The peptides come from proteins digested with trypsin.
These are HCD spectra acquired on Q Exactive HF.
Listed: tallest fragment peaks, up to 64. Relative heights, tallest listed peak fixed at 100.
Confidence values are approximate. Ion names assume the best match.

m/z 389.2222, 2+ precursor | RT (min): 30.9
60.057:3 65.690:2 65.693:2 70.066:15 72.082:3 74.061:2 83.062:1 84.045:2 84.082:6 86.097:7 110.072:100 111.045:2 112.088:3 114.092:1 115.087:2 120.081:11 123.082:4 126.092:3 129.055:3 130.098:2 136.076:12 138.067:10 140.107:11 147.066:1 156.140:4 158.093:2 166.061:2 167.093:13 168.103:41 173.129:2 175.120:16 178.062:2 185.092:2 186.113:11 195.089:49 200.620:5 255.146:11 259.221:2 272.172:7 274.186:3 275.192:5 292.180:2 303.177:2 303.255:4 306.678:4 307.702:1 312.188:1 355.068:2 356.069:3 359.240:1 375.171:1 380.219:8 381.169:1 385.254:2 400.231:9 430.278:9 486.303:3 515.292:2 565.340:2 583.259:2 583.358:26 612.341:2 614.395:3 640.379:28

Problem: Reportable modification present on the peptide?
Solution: Modifications to report: none.

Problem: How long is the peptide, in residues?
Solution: 7 residues in total.

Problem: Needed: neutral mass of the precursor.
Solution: First m/z − 1.00728, then × 2: 776.430 Da.

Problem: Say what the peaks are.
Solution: 70.066 (imm P), 74.061 (imm T), 86.097 (imm L/I), 110.072 (imm H), 112.088 (imm R-NH3), 158.093 (y1-NH3+), 167.093 (a2+), 175.120 (y1+), 195.089 (b2+), 255.146 (y2-NH3+), 272.172 (y2+), 292.180 (y5++), 380.219 (parent-H2O++), 385.254 (y3+), 486.303 (y4+), 565.340 (y5-H2O+), 583.358 (y5+), 640.379 (y6+)

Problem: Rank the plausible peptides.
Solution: HGPTIPR
Estimated confidence: 0.99

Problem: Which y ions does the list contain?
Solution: y1, y2, y3, y4, y5 and y6.

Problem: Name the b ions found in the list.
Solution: b2.